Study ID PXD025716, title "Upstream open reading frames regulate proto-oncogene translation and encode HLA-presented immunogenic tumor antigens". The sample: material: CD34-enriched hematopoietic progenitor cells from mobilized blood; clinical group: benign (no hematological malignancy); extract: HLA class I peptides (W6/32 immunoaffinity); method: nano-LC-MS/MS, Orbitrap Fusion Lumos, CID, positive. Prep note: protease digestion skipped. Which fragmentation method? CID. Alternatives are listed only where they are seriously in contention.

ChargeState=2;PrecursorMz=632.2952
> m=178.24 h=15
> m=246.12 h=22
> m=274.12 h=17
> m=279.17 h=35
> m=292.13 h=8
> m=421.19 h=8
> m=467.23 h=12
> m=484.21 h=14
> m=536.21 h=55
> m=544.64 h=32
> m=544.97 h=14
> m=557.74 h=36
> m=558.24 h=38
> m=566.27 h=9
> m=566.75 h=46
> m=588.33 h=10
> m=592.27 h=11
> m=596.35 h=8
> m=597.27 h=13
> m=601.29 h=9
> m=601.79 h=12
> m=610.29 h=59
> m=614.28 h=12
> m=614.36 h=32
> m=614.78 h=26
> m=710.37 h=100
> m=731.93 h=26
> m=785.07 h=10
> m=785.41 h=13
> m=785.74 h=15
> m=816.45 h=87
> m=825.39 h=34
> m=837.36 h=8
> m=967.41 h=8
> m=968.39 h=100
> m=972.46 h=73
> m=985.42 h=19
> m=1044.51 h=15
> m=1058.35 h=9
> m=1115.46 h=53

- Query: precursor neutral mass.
  M = (m/z − 1.00728) × 2 = 1262.576 Da.

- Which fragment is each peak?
  y2 +FI 279.17
y4 +GM 467.23
y6 +SR 710.37
y7 +D 825.39
y8 +F 972.46
b2 +QY 292.13
b8 985.42
b9++ +F 566.75
b2-H2O 274.12
b3-H2O 421.19
b4-H2O 536.21
b7-NH3 837.36
b8-H2O 967.41
b8-NH3 968.39
b8-H2O++ 484.21
b9-NH3 1115.46
b9-H2O++ 557.74
b9-NH3++ 558.24

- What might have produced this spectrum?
    QYFDSRGMFI: 0.99

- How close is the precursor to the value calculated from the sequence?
  Error +0.4 ppm vs. calculated m/z 632.2950.